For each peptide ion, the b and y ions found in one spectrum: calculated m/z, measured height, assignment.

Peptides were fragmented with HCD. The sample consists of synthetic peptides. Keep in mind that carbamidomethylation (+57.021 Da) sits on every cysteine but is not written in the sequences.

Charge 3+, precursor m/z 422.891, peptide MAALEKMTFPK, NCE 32
mz 147.113 intens 35 <y1>
mz 203.085 intens 19 <b2>
mz 244.166 intens 100 <y2>
mz 274.122 intens 12 <b3>
mz 376.212 intens 5 <y6^2+>
mz 387.206 intens 5 <b4>
mz 391.234 intens 15 <y3>
mz 440.733 intens 7 <y7^2+>
mz 492.282 intens 18 <y4>
mz 497.276 intens 25 <y8^2+>
mz 532.794 intens 29 <y9^2+>
mz 568.313 intens 22 <y10^2+>
mz 623.322 intens 30 <y5>
mz 644.344 intens 4 <b6>
mz 751.417 intens 32 <y6>
mz 880.460 intens 35 <y7>
mz 993.544 intens 8 <y8>

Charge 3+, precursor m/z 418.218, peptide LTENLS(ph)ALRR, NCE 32
mz 175.119 intens 100 <y1>
mz 215.139 intens 39 <b2>
mz 258.174 intens 11 <y4^2+>
mz 331.220 intens 5 <y2>
mz 341.673 intens 4 <y5^2+>
mz 455.237 intens 4 <y7^2+>
mz 515.341 intens 12 <y4>
mz 570.282 intens 10 <y9^2+>

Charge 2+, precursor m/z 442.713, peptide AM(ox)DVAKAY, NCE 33
mz 182.081 intens 100 <y1>
mz 219.080 intens 57 <b2>
mz 253.118 intens 29 <y2>
mz 276.163 intens 3 <y5^2+>
mz 334.107 intens 44 <b3>
mz 381.213 intens 62 <y3>
mz 407.194 intens 14 <y7^2+>
mz 433.175 intens 18 <b4>
mz 452.250 intens 70 <y4>
mz 504.212 intens 9 <b5>
mz 551.319 intens 26 <y5>
mz 632.307 intens 8 <b6>
mz 666.346 intens 49 <y6>
mz 703.344 intens 7 <b7>
mz 813.381 intens 5 <y7>

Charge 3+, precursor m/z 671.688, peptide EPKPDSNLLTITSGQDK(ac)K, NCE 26
mz 147.113 intens 5 <y1>
mz 317.218 intens 16 <y2>
mz 384.680 intens 4 <b7^2+>
mz 403.206 intens 5 <y7^2+>
mz 441.222 intens 11 <b8^2+>
mz 459.748 intens 5 <y8^2+>
mz 548.288 intens 12 <b10^2+>
mz 617.325 intens 43 <y5>
mz 704.357 intens 64 <y6>
mz 768.352 intens 5 <b7>
mz 805.405 intens 100 <y7>
mz 881.436 intens 25 <b8>
mz 918.489 intens 33 <y8>
mz 994.520 intens 15 <b9>
mz 1019.537 intens 54 <y9>
mz 1095.568 intens 13 <b10>

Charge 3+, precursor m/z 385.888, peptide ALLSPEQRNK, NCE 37
mz 147.113 intens 16 <y1>
mz 185.128 intens 29 <b2>
mz 261.156 intens 8 <y2>
mz 273.161 intens 3 <y4^2+>
mz 337.683 intens 8 <y5^2+>
mz 386.209 intens 100 <y6^2+>
mz 429.725 intens 25 <y7^2+>
mz 545.315 intens 92 <y4>
mz 674.358 intens 98 <y5>
mz 771.411 intens 79 <y6>
mz 858.443 intens 22 <y7>

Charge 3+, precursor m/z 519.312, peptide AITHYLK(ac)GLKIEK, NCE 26
mz 147.113 intens 7 <y1>
mz 185.128 intens 11 <b2>
mz 276.155 intens 2 <y2>
mz 286.176 intens 2 <b3>
mz 344.224 intens 1 <y6^2+>
mz 389.239 intens 3 <y3>
mz 423.235 intens 2 <b4>
mz 429.276 intens 3 <y7^2+>
mz 435.248 intens 2 <b7^2+>
mz 463.758 intens 1 <b8^2+>
mz 485.818 intens 2 <y8^2+>
mz 517.334 intens 3 <y4>
mz 567.350 intens 14 <y9^2+>
mz 586.298 intens 3 <b5>
mz 630.419 intens 1 <y5>
mz 635.880 intens 25 <y10^2+>
mz 640.890 intens 3 <b11^2+>
mz 686.403 intens 100 <y11^2+>
mz 687.440 intens 11 <y6>
mz 699.382 intens 3 <b6>
mz 705.411 intens 12 <b12^2+>
mz 742.945 intens 5 <y12^2+>
mz 857.545 intens 3 <y7>
mz 869.488 intens 2 <b7>
mz 926.509 intens 2 <b8>
mz 970.630 intens 2 <y8>
mz 1039.594 intens 3 <b9>
mz 1133.693 intens 4 <y9>

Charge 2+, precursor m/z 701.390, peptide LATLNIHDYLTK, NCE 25
mz 147.113 intens 15 <y1>
mz 185.128 intens 22 <b2>
mz 248.160 intens 27 <y2>
mz 286.176 intens 29 <b3>
mz 361.245 intens 8 <y3>
mz 399.260 intens 5 <b4>
mz 502.264 intens 9 <y8^2+>
mz 513.303 intens 10 <b5>
mz 524.308 intens 17 <y4>
mz 558.806 intens 22 <y9^2+>
mz 609.330 intens 100 <y10^2+>
mz 626.387 intens 8 <b6>
mz 628.338 intens 3 <b11^2+>
mz 639.335 intens 16 <y5>
mz 644.848 intens 33 <y11^2+>
mz 763.446 intens 7 <b7>
mz 776.394 intens 44 <y6>
mz 878.473 intens 8 <b8>
mz 889.478 intens 17 <y7>
mz 1003.521 intens 37 <y8>
mz 1041.536 intens 5 <b9>
mz 1116.605 intens 10 <y9>
mz 1154.620 intens 10 <b10>
mz 1217.652 intens 12 <y10>
mz 1255.668 intens 5 <b11>
mz 1288.690 intens 2 <y11>

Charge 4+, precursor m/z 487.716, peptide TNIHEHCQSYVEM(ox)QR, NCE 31
mz 175.119 intens 12 <y1>
mz 216.098 intens 21 <b2>
mz 225.610 intens 4 <y3^2+>
mz 290.131 intens 1 <y4^2+>
mz 303.178 intens 24 <y2>
mz 329.182 intens 2 <b3>
mz 339.666 intens 4 <y5^2+>
mz 369.826 intens 5 <b9^3+>
mz 446.690 intens 11 <b7^2+>
mz 450.213 intens 49 <y3>
mz 466.241 intens 5 <b4>
mz 510.719 intens 44 <b8^2+>
mz 554.235 intens 100 <b9^2+>
mz 579.255 intens 75 <y4>
mz 595.283 intens 6 <b5>
mz 635.767 intens 28 <b10^2+>
mz 678.324 intens 16 <y5>
mz 685.301 intens 8 <b11^2+>
mz 732.342 intens 9 <b6>
mz 892.373 intens 6 <b7>
mz 1107.464 intens 2 <b9>

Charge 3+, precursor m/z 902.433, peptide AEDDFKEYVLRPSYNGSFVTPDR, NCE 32
mz 175.119 intens 12 <y1>
mz 201.087 intens 17 <b2>
mz 316.114 intens 6 <b3>
mz 387.199 intens 2 <y3>
mz 431.141 intens 20 <b4>
mz 578.209 intens 9 <b5>
mz 706.304 intens 3 <b6>
mz 748.368 intens 69 <y13^2+>
mz 804.910 intens 48 <y14^2+>
mz 835.347 intens 13 <b7>
mz 854.444 intens 38 <y15^2+>
mz 935.976 intens 81 <y16^2+>
mz 998.410 intens 7 <b8>
mz 1000.497 intens 100 <y17^2+>
mz 1064.545 intens 43 <y18^2+>
mz 1097.479 intens 7 <b9>
mz 1138.079 intens 15 <y19^2+>
mz 1195.592 intens 7 <y20^2+>
mz 1210.563 intens 10 <b10>
mz 1253.106 intens 11 <y21^2+>

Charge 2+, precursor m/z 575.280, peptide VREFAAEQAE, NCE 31
mz 148.060 intens 76 <y1>
mz 219.098 intens 83 <y2>
mz 256.177 intens 6 <b2>
mz 302.166 intens 2 <b5^2+>
mz 337.685 intens 12 <b6^2+>
mz 347.156 intens 9 <y3>
mz 385.219 intens 4 <b3>
mz 402.206 intens 47 <b7^2+>
mz 466.235 intens 23 <b8^2+>
mz 476.199 intens 2 <y4>
mz 501.754 intens 17 <b9^2+>
mz 532.288 intens 13 <b4>
mz 547.236 intens 1 <y5>
mz 603.325 intens 48 <b5>
mz 674.362 intens 90 <b6>
mz 803.405 intens 100 <b7>
mz 931.463 intens 84 <b8>
mz 1002.500 intens 24 <b9>

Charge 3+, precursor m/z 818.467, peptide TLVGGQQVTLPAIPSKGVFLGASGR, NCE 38
mz 175.119 intens 13 <y1>
mz 215.139 intens 55 <b2>
mz 232.140 intens 2 <y2>
mz 314.207 intens 2 <b3>
mz 319.172 intens 4 <y3>
mz 390.210 intens 3 <y4>
mz 447.231 intens 11 <y5>
mz 496.288 intens 3 <y10^2+>
mz 539.804 intens 3 <y11^2+>
mz 560.315 intens 8 <y6>
mz 588.330 intens 19 <y12^2+>
mz 644.872 intens 4 <y13^2+>
mz 684.367 intens 5 <b7>
mz 707.383 intens 19 <y7>
mz 728.917 intens 9 <y15^2+>
mz 783.436 intens 3 <b8>
mz 806.452 intens 4 <y8>
mz 863.473 intens 31 <y9>
mz 991.568 intens 5 <y10>
mz 1078.600 intens 12 <y11>
mz 1175.653 intens 100 <y12>
mz 1176.674 intens 54 <y24^2+>
mz 1288.737 intens 6 <y13>
mz 1359.774 intens 5 <y14>
mz 1456.827 intens 51 <y15>
mz 1569.911 intens 4 <y16>
mz 1670.959 intens 5 <y17>

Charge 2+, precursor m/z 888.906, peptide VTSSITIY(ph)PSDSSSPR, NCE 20
mz 201.123 intens 1 <b2>
mz 272.172 intens 3 <y2>
mz 359.204 intens 1 <y3>
mz 375.187 intens 6 <b4>
mz 488.271 intens 29 <b5>
mz 533.268 intens 6 <y5>
mz 589.319 intens 13 <b6>
mz 645.274 intens 13 <y11^2+>
mz 701.816 intens 5 <y12^2+>
mz 702.403 intens 17 <b7>
mz 745.332 intens 5 <y13^2+>
mz 788.848 intens 14 <y14^2+>
mz 832.380 intens 90 <y8>
mz 839.372 intens 5 <y15^2+>
mz 945.433 intens 27 <b8>
mz 1075.409 intens 98 <y9>
mz 1188.493 intens 34 <y10>
mz 1289.541 intens 100 <y11>
mz 1402.625 intens 6 <y12>
mz 1576.689 intens 1 <y14>

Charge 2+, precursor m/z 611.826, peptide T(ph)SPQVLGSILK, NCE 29
mz 147.113 intens 10 <y1>
mz 260.197 intens 7 <y2>
mz 460.313 intens 2 <y4>
mz 477.803 intens 100 <y9^2+>
mz 517.334 intens 14 <y5>
mz 521.319 intens 10 <y10^2+>
mz 630.419 intens 19 <y6>
mz 729.487 intens 17 <y7>
mz 857.545 intens 42 <y8>
mz 954.598 intens 26 <y9>
mz 1041.630 intens 17 <y10>

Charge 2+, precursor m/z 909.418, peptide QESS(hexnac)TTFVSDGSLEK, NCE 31
mz 147.113 intens 8 <y1>
mz 258.108 intens 34 <b2>
mz 276.155 intens 9 <y2>
mz 345.140 intens 13 <b3>
mz 389.239 intens 8 <y3>
mz 476.271 intens 5 <y4>
mz 533.293 intens 49 <y5>
mz 648.320 intens 18 <y6>
mz 735.352 intens 100 <y7>
mz 780.867 intens 8 <y13^2+>
mz 834.420 intens 57 <y8>
mz 845.389 intens 3 <y14^2+>
mz 981.489 intens 58 <y9>
mz 1082.536 intens 48 <y10>
mz 1183.584 intens 19 <y11>
mz 1560.728 intens 3 <y13>